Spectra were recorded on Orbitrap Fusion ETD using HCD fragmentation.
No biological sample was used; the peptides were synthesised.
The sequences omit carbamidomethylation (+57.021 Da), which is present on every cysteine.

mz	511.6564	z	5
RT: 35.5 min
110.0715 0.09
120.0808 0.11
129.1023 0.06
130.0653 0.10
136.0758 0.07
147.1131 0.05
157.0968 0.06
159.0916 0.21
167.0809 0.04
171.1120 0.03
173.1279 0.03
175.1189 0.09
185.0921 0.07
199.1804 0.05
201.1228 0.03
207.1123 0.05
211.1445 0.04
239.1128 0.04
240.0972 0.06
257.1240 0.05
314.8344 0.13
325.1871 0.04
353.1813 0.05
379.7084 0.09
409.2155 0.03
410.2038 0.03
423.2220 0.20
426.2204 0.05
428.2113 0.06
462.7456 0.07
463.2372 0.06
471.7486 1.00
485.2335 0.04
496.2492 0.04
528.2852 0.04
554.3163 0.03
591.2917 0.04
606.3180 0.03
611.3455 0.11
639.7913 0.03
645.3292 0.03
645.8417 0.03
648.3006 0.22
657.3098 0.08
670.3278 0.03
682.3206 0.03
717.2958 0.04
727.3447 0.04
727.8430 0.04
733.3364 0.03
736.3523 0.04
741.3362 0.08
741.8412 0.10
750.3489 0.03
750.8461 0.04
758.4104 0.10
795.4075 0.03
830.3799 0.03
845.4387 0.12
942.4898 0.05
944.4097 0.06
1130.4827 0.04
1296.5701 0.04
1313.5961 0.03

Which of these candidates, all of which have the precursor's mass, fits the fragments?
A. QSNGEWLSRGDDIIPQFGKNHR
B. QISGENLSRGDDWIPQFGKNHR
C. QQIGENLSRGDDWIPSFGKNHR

QQIGENLSRGDDWIPSFGKNHR (C). Compare the matched b and y ions: 6 for A, 6 for B and 17 for C.

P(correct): 99%
Matched peaks:
110.07 immonium H
120.08 immonium F
157.10 int PS-CO
159.09 immonium W
167.08 int PS-H2O
171.11 int IG
173.13 int LS-CO
175.12 y1+
185.09 int PS
201.12 int LS
211.14 int IP
239.11 b2-H2O+
240.10 b2-NH3+
257.12 b2+
314.83 y8+++
353.18 b3-NH3+
379.71 y6++
409.22 b4-H2O+
410.20 b4-NH3+
423.22 y7++
426.22 y3+
428.21 int QIGE
462.75 y8-H2O++
463.24 y8-NH3++
471.75 y8++
528.29 y9++
554.32 y4+
591.29 y15+++
648.30 b12-H2O++
657.31 b12++
727.34 y12-H2O++
727.84 y12-NH3++
736.35 y12++
741.34 b13-H2O++
741.84 b13-NH3++
750.35 b13++
750.85 b13++ isotope
758.41 y6+
845.44 y7+
942.49 y8+
1296.57 b12-NH3+
1313.60 b12+